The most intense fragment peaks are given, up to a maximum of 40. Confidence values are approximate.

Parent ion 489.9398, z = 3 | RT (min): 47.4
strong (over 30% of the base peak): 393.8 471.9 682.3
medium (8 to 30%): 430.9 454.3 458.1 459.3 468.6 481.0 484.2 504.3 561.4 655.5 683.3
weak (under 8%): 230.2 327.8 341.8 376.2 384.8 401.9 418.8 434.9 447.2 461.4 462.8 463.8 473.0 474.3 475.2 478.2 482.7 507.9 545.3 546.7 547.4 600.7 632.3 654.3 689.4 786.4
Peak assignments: 376.2 (y1) | 447.2 (y2) | 504.3 (y3) | 561.4 (y4) | 632.3 (y5) | 689.4 (y6) | 786.4 (y7) | 393.8 (y7^2) | 545.3 (b3) | 682.3 (b4) | 418.8 (b6^2) | 454.3 (b7^2) | 482.7 (b8^2) | 546.7 (b10^2) | 654.3 (a4) | 484.2 (precursor-H2O^3) | 683.3 (b4+i)
Top hit: (tmt)-SNNHPGAGGAK(tmt)
Confidence: 99%
Runners-up: none
Mods: a TMT 6/10/11-plex tag on the N-terminus and a TMT 6/10/11-plex tag on K11; Molecular formula: C56[13C]8H104N18[15N]2O19; Monoisotopic mass: 1466.7996 Da; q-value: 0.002; Measured neutral mass: 1466.798 Da; Order not fixed by the main ion series: S1-N3

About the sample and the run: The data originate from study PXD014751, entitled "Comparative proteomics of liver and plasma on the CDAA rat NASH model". Taxon: Rattus norvegicus. Recorded for this sample: strain: Han Wistar (RjHan:WI); time: 12 weeks on diet; diet: CDAA and CSAA animals mixed in one TMT plex. The proteins had been digested by trypsin. MS/MS on Orbitrap Fusion Lumos, fragmentation by CID. Fragment masses are of low resolution, good to about 0.5 m/z.